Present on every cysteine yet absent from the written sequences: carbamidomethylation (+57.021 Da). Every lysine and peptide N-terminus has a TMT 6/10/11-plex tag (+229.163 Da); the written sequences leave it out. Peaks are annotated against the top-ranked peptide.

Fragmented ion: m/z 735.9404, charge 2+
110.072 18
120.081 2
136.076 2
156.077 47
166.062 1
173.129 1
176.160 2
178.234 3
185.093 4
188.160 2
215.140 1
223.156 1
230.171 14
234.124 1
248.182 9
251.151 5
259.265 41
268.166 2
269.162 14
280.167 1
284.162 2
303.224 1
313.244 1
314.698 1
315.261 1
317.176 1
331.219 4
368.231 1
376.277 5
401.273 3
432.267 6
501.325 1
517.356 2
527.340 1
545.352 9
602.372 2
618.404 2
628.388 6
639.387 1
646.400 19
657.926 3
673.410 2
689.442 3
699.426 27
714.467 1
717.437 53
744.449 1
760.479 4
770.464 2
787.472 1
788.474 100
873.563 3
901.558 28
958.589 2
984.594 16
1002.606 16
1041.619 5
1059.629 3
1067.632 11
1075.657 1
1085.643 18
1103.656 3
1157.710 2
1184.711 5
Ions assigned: y1 +H at 156.077 | y2 +L at 269.162 | y3 +V at 368.231 | b1 +T at 331.219 | b2 +T at 432.267 | b3 +L at 545.352 | b4 +T at 646.400 | b5 +A at 717.437 | b6 +A at 788.474 | b7 +I at 901.558 | b8 +T at 1002.606 | b9 +T at 1103.656 | y2-H2O at 251.151 | b3-H2O at 527.340 | b4-H2O at 628.388 | b5-H2O at 699.426 | b6-H2O at 770.464 | b8-H2O at 984.594 | b9-H2O at 1085.643 | b10-H2O at 1184.711 | a1 at 303.224 | a3 at 517.356 | a4 at 618.404 | a5 at 689.442 | a6 at 760.479 | a7 at 873.563 | a9 at 1075.657 | int. TL at 215.140 | immonium H at 110.072 | tag ion at 230.171
Shortlist:
1. TTLTAAITTVLH [99%]
Chemical formula: C63[13C]4H116N15[15N]O20
Calculated mass: 1469.8656 Da
Precursor mass error: +0.4 ppm
Bond coverage: 11 of 11
Protein: Elongation factor Tu (tuf, P33166)
Position in protein: 26-37

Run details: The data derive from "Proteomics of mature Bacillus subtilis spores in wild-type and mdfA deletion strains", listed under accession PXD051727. The sample was taken from Bacillus subtilis PY79. Sample details: strain: PY79; material: mature spores; extract: high pH reversed-phase peptide fraction; fraction: 6. Protein cleavage by trypsin. The instrument was Orbitrap Fusion.